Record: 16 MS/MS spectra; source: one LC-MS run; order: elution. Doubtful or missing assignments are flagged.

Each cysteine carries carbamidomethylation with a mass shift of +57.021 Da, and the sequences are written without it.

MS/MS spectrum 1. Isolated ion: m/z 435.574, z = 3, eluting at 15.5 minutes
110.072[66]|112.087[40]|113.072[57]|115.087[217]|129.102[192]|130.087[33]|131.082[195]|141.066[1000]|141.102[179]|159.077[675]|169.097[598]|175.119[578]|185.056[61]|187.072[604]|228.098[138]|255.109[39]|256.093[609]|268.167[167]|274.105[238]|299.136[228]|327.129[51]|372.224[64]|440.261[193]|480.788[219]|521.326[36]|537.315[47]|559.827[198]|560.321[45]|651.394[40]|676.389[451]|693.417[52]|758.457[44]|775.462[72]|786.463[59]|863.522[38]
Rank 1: ADSAPAVPRPPAR (confident, 99%)
Peak assignments:
| m/z | ion |
|---|---|
| 159.08 | a_2 |
| 256.09 | b_3-H2O |
| 187.07 | b_2 |
| 169.10 | internal AP |
| 175.12 | y_1 |
| 676.39 | y_6-NH3 |
| 274.11 | b_3 |
| 480.79 | y_9^2 |
| 559.83 | y_11^2 |
| 440.26 | y_4 |
| 141.10 | internal AP-CO |
| 268.17 | internal PAV |
| 775.46 | y_7-NH3 |
| 693.42 | y_6 |
| 327.13 | b_4-H2O |
| 112.09 | immonium R-NH3 |
| 863.52 | y_8 |

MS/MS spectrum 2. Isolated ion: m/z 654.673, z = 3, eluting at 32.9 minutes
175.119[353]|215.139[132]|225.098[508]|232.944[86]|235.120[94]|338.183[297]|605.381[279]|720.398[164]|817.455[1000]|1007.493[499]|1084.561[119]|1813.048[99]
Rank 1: ELHRIDNEHPDFIAVR at M+1 (fairly confident, 90%)
Peak assignments:
| m/z | ion |
|---|---|
| 817.46 | y_7 |
| 1007.49 | b_8 |
| 175.12 | y_1 |
| 605.38 | y_5 |
| 720.40 | y_6 |
| 215.14 | a_2 |
| 235.12 | internal HP |

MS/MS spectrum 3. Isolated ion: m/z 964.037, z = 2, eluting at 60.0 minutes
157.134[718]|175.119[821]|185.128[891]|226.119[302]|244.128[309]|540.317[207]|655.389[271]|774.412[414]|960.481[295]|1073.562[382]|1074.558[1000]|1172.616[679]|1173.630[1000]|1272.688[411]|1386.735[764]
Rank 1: AILDKNVVLADGATVGVDR at M+1 (leaning, 80%); else AILDKN(deam)VVLADGATVGVDR (doubtful, 10%)
Deamidation and a 13C precursor both add about 1 Da.
Peak assignments for the leading candidate:
| m/z | ion |
|---|---|
| 1074.56 | y_11 iso1 |
| 185.13 | b_2 |
| 175.12 | y_1 |
| 157.13 | a_2 |
| 1172.62 | y_12 |
| 774.41 | y_8 |
| 1073.56 | y_11 |
| 244.13 | internal DK |
| 960.48 | y_10 |

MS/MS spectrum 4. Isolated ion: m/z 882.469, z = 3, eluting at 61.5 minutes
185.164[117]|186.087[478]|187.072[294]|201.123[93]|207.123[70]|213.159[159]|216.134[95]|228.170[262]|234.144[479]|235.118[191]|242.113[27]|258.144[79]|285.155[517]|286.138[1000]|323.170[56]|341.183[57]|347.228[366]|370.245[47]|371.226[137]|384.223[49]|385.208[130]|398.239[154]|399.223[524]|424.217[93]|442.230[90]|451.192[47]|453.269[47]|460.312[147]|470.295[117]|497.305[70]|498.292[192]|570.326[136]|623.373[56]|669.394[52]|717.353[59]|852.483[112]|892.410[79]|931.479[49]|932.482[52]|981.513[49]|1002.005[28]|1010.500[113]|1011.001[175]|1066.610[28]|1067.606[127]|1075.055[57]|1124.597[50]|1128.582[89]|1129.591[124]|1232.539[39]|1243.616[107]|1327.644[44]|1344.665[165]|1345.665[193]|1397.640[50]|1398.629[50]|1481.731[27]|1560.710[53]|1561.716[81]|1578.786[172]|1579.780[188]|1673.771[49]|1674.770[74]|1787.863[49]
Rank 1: GQ(deam)VIVKPGSVTPHTDFEGTAYILSK (tentative, 40%); else GQVIVKPGSVTPHTDFEGTAYILSK at M+1 (doubtful, 30%)
Deamidation and a 13C precursor both add about 1 Da.
Peak assignments for the leading candidate:
| m/z | ion |
|---|---|
| 286.14 | b_3 |
| 399.22 | b_4 |
| 234.14 | y_2 |
| 347.23 | y_3 |
| 187.07 | b_2 |
| 228.17 | internal VK |
| 1345.67 | y_12 iso1 |
| 498.29 | b_5 |
| 235.12 | internal PH |
| 1579.78 | y_14 iso1 |
| 1011.00 | y_19^2 iso1 |
| 1578.79 | y_14 |
| 1344.67 | y_12 |
| 213.16 | internal VI |
| 398.24 | y_7^2 |
| 460.31 | y_4 |
| 371.23 | a_4 |
| 385.21 | internal SVTP |
| 1067.61 | b_11 |
| 1129.59 | y_10 iso1 |
| 185.16 | internal VI-CO |
| 470.30 | a_5 |
| 1010.50 | y_19^2 |
| 852.48 | y_8 |
| 1243.62 | y_11 |
| 216.13 | y_2-H2O |
| 201.12 | internal VT |
| 442.23 | internal PGSVT |
| 1128.58 | y_10 |
| 258.14 | a_3 |
| 207.12 | internal PH-CO |
| 341.18 | internal PGSV |
| 623.37 | y_5 |
| 981.51 | y_9 |
| 451.19 | internal PHTD |
| 1327.64 | y_12-NH3 |
| 1002.01 | y_19-NH3^2 |
| 242.11 | internal PGS |
| 1481.73 | y_13 |

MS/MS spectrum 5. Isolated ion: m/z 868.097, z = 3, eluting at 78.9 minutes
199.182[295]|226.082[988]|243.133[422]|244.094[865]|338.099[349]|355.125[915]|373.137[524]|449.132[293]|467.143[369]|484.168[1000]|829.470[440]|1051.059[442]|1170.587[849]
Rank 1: ENEELLFNAQSRPEDLQVAGWR at M+1 (tentative, 50%); else ENEELLFN(deam)AQSRPEDLQVAGWR (doubtful, 5%)
Deamidation and a 13C precursor both add about 1 Da.
Peak assignments for the leading candidate:
| m/z | ion |
|---|---|
| 484.17 | b_4-H2O |
| 226.08 | b_2-H2O |
| 355.13 | b_3-H2O |
| 244.09 | b_2 |
| 1170.59 | y_10 |
| 373.14 | b_3 |
| 829.47 | y_7 |
| 243.13 | internal EL |

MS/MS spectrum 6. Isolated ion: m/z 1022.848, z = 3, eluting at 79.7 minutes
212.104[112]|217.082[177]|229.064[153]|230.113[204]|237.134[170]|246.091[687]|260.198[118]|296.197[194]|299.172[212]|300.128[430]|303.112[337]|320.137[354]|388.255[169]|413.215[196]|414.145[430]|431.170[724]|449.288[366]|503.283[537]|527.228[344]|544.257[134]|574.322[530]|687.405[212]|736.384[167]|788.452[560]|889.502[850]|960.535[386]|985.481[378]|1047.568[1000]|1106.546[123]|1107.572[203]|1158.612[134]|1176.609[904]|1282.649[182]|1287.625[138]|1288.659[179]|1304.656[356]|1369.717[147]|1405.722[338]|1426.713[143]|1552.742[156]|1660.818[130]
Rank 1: MNGQILDGRPSISGSFTQESATTLADQLK at M+1 (confident, 99%)
Peak assignments:
| m/z | ion |
|---|---|
| 1047.57 | y_10 |
| 1176.61 | y_11 |
| 889.50 | y_8 |
| 431.17 | b_4 |
| 246.09 | b_2 |
| 788.45 | y_7 |
| 503.28 | y_4 |
| 574.32 | y_5 |
| 414.15 | b_4-NH3 |
| 300.13 | internal NGQ |
| 960.54 | y_9 |
| 985.48 | b_9 |
| 1304.66 | y_12 |
| 527.23 | b_5-NH3 |
| 1405.72 | y_13 |
| 303.11 | b_3 |
| 299.17 | internal GQI |
| 687.41 | y_6 |
| 230.11 | internal TQ |
| 413.22 | internal NGQI |
| 1282.65 | b_12 |
| 217.08 | internal ES |
| 388.26 | y_3 |
| 229.06 | b_2-NH3 |
| 1426.71 | b_14 |
| 1287.63 | y_12-NH3 |
| 544.26 | b_5 |
| 1158.61 | y_11-H2O |
| 1660.82 | b_16 |
| 260.20 | y_2 |
| 212.10 | internal TQ-H2O |

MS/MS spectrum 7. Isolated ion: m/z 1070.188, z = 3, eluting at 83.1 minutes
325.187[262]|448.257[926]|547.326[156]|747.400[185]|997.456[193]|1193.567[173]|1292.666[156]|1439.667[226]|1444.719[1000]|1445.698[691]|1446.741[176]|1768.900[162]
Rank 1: LTKGDEYTVDAVM(ox)PNIPDDEQLAEVPFGK at M+1 (tentative, 60%)
Peak assignments:
| m/z | ion |
|---|---|
| 1444.72 | y_13 |
| 448.26 | y_4 |
| 325.19 | internal PNI |
| 1439.67 | b_13 |
| 747.40 | y_7 |
| 1193.57 | b_11 |
| 1768.90 | y_16 |
| 547.33 | y_5 |

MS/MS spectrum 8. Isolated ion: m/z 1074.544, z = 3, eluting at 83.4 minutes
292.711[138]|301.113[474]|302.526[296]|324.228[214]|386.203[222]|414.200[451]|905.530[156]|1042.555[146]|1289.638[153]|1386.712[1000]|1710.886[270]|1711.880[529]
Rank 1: DGAGLVDDEPIIVTDPNLPPVALTEEHHEK at M+1 (tentative, 55%)
Peak assignments:
| m/z | ion |
|---|---|
| 1386.71 | y_12 |
| 1711.88 | y_15 iso1 |
| 301.11 | b_4 |
| 414.20 | b_5 |
| 1710.89 | y_15 |
| 386.20 | a_5 |
| 324.23 | internal PII |
| 1289.64 | y_11 |

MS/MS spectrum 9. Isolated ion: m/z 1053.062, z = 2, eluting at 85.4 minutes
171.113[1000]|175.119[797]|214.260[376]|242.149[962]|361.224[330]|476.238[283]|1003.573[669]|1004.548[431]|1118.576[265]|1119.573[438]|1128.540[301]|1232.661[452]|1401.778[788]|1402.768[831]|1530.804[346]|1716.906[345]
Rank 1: VAAFWQGLLDGKQ(deam)TLATER (leaning, 80%)
Peak assignments:
| m/z | ion |
|---|---|
| 171.11 | b_2 |
| 242.15 | b_3 |
| 1402.77 | y_13 |
| 175.12 | y_1 |
| 1232.66 | y_11 |
| 1119.57 | y_10 |
| 1004.55 | y_9 |
| 1530.80 | y_14 |
| 1716.91 | y_15 |
| 476.24 | y_4 |

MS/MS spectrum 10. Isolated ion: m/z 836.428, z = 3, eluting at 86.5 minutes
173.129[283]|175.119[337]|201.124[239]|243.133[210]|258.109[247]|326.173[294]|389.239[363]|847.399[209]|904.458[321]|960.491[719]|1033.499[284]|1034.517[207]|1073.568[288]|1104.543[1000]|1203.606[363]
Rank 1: AAEYRQQLLETVAETDDALLEK at M+1 (fairly confident, 90%)
Peak assignments:
| m/z | ion |
|---|---|
| 1104.54 | y_10 |
| 960.49 | b_8 |
| 389.24 | y_3 |
| 1203.61 | y_11 |
| 904.46 | y_8 |
| 1073.57 | b_9 |
| 1033.50 | y_9 |
| 173.13 | internal TV-CO |
| 201.12 | internal TV |
| 243.13 | internal LE |
| 847.40 | b_7 |

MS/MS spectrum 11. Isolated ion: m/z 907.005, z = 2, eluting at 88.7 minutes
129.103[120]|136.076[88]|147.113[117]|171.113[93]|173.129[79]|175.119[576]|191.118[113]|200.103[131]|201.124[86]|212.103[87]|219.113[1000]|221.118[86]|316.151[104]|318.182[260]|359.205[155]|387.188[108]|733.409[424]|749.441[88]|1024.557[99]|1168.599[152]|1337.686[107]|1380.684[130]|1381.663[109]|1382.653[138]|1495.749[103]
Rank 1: SLDALTAVIAEAAARPSR at M+1 (fairly confident, 90%)
Peak assignments:
| m/z | ion |
|---|---|
| 175.12 | y_1 |
| 359.21 | y_3 |
| 387.19 | b_4 |
| 316.15 | b_3 |
| 1024.56 | y_10-NH3 |
| 201.12 | b_2 |
| 173.13 | a_2 |

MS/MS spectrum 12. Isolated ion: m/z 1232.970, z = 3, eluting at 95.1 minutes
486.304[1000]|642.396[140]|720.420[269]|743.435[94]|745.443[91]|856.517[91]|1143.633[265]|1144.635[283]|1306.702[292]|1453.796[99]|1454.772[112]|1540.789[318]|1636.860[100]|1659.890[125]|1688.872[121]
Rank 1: AKAVHAAAPYLTDDLVQENFSFYGTELTGVPTIR at M+2 (fairly confident, 85%)
Peak assignments:
| m/z | ion |
|---|---|
| 486.30 | y_4 |
| 1540.79 | y_14 |
| 1306.70 | y_12 |
| 1144.64 | y_11 iso1 |
| 720.42 | b_8 |
| 1143.63 | y_11 |
| 642.40 | y_6 |
| 1636.86 | b_16 |
| 1453.80 | y_13 |
| 743.44 | y_7 |
| 856.52 | y_8 |

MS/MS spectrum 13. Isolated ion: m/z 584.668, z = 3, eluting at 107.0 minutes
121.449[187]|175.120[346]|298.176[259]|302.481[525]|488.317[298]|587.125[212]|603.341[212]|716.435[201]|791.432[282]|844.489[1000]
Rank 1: PVTPIAETVGALDTLVR (fairly confident, 90%)
Peak assignments:
| m/z | ion |
|---|---|
| 844.49 | y_8 |
| 175.12 | y_1 |
| 488.32 | y_4 |
| 791.43 | b_8-H2O |
| 298.18 | b_3 |
| 603.34 | y_5 |
| 716.44 | y_6 |

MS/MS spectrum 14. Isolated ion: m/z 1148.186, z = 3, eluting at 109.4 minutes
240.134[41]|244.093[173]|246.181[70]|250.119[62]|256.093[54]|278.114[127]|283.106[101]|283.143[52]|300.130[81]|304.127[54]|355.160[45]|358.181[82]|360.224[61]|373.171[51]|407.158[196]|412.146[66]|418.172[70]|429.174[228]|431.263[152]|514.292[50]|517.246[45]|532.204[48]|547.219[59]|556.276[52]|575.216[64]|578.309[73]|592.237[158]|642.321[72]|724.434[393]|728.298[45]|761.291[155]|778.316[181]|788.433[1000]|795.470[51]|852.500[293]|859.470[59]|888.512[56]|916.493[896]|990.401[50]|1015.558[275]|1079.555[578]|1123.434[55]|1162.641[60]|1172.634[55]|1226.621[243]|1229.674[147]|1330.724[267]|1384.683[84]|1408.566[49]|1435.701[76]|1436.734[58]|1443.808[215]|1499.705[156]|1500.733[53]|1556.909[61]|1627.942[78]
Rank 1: NANEYWTEDWVNYGTVDGTFYGAPLM(ox)ANVK at M+1 (fairly confident, 95%); else NANEYWTEDWVN(deam)YGTVDGTFYGAPLM(ox)ANVK (doubtful, 5%)
Deamidation and a 13C precursor both add about 1 Da.
Peak assignments for the leading candidate:
| m/z | ion |
|---|---|
| 788.43 | y_7 |
| 916.49 | y_9 |
| 1079.56 | y_10 |
| 724.43 | y_7-CH4SO |
| 1015.56 | y_10-CH4SO |
| 1226.62 | y_11 |
| 429.17 | b_4 |
| 407.16 | internal NEY |
| 778.32 | b_6 |
| 244.09 | internal NE |
| 592.24 | b_5 |
| 1499.71 | y_14 |
| 761.29 | b_6-NH3 |
| 431.26 | y_4 |
| 278.11 | internal NY |
| 283.11 | b_3-NH3 |
| 1384.68 | y_13 |
| 358.18 | internal PLM(ox) |
| 300.13 | b_3 |
| 246.18 | y_2 |
| 412.15 | b_4-NH3 |
| 575.22 | b_5-NH3 |
| 250.12 | internal NY-CO |
| 360.22 | y_3 |
| 859.47 | y_8 |
| 1123.43 | b_9 |
| 795.47 | y_8-CH4SO |
| 373.17 | internal GTVD |
| 990.40 | b_8-H2O |
| 1408.57 | b_11 |
| 532.20 | internal WTED |

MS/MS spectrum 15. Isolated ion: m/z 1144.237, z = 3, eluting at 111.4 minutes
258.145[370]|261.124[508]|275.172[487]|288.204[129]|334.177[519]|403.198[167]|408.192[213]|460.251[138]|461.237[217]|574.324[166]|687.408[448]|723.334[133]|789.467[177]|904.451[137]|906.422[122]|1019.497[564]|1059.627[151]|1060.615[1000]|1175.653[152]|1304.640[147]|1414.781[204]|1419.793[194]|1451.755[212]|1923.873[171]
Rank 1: GYINPYFVTDPERQEAVFEDPYILIAN(deam)QK (tentative, 45%); else GYLNPYFVTDPERQEAVFEDPYILIAN(deam)QK (tentative, 45%)
These differ only by I and L, which have the same mass.
Peak assignments for the leading candidate:
| m/z | ion |
|---|---|
| 1060.62 | y_9 |
| 334.18 | b_3 |
| 261.12 | internal PY |
| 275.17 | y_2 |
| 687.41 | y_6 |
| 258.15 | y_2-NH3 |
| 461.24 | y_4 |
| 408.19 | internal PYF |
| 1451.76 | y_12 |
| 574.32 | y_5 |
| 1175.65 | y_10 |

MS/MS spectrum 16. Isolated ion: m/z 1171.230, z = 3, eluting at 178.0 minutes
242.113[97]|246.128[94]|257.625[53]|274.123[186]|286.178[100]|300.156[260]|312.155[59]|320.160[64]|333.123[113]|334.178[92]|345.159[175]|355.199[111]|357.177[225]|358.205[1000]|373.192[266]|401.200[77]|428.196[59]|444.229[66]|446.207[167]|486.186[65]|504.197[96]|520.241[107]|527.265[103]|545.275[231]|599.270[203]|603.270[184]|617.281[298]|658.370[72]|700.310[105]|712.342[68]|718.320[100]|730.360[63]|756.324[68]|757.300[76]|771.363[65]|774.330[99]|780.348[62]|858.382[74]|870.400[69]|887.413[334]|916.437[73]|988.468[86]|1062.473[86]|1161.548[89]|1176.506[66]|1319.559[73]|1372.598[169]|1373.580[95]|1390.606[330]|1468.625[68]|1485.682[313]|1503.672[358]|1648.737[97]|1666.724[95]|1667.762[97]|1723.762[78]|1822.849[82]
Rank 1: TIADSDGNLTDTDALYGVAEVLSDTEAITACLVP at M+1 (fairly confident, 90%)
Peak assignments:
| m/z | ion |
|---|---|
| 1503.67 | b_15 |
| 887.41 | b_9 |
| 1390.61 | b_14 |
| 1485.68 | b_15-H2O |
| 373.19 | internal CLV |
| 300.16 | internal IAD |
| 357.18 | internal GVAE |
| 603.27 | b_6 |
| 345.16 | internal ACL |
| 1372.60 | b_14-H2O |
| 446.21 | internal ITAC |
| 333.12 | internal TAC |
| 286.18 | b_3 |
| 774.33 | b_8 |
| 1648.74 | b_16-H2O |
| 1666.72 | b_16 |
| 1373.58 | b_14-NH3 |
| 334.18 | internal LYG |
| 988.47 | b_10 |
| 1822.85 | b_18 |
| 1723.76 | b_17 |
| 401.20 | b_4 |
| 757.30 | b_8-NH3 |
| 1319.56 | b_13 |
| 870.40 | b_9-NH3 |
| 756.32 | b_8-H2O |
| 444.23 | internal ACLV |
| 320.16 | internal YGV |

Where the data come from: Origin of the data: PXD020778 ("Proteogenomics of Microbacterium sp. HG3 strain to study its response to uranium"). The sample originates from Microbacterium sp. The study examines the proteome of Microbacterium sp. HG3 exposed to 10 µM uranyl nitrate compared with unexposed control cultures. Samples were taken 30 min, 4 h and 24 h after exposure, and spectra were searched against a protein database derived from the strain's complete genome. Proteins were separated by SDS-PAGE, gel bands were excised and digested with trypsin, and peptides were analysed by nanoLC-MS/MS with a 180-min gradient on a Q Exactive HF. Digestion was done with trypsin. Measurements were performed with Q Exactive HF as the instrument.